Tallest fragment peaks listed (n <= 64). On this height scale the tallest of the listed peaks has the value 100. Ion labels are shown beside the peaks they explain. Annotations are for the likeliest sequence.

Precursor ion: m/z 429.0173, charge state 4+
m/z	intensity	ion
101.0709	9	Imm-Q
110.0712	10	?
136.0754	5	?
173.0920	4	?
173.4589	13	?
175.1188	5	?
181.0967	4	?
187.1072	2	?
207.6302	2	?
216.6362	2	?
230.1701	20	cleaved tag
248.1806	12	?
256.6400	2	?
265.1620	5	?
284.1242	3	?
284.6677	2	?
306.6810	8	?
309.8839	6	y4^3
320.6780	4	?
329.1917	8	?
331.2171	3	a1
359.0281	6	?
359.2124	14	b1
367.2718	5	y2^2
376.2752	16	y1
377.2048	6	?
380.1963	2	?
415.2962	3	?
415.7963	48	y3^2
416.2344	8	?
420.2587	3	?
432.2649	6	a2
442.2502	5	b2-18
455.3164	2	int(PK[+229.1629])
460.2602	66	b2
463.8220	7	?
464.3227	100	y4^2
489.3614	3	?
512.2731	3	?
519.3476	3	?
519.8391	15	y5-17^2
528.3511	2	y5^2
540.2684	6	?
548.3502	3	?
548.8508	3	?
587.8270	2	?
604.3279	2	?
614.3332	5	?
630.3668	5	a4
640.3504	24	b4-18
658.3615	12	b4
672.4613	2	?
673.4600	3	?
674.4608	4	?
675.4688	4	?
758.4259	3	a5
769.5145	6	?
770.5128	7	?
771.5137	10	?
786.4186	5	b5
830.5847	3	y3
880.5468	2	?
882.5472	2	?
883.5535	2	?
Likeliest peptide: [+229.1629]-ETPTQPPK[+229.1629]K[+229.1629]
Match probability: 0.99
Modifications: a TMT 6/10/11-plex tag on the N-terminus, a TMT 6/10/11-plex tag on K8 and a TMT 6/10/11-plex tag on K9
Molecular formula: C69[13C]12H136N15[15N]3O21
Calculated monoisotopic mass: 1712.0441 Da
Precursor mass error: -2.3 ppm
Bond coverage: 7 of 8
Observed mass: 1712.040 Da
Residues the ladder does not order: P3-T4

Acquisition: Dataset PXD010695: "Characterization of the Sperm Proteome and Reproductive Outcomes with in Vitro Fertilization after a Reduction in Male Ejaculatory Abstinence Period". This sample is of Homo sapiens origin. Sample details: material: sperm from semen; clinical group: normal. Digestion of the proteins employed trypsin. The instrument was Orbitrap Fusion, and the fragmentation method was HCD.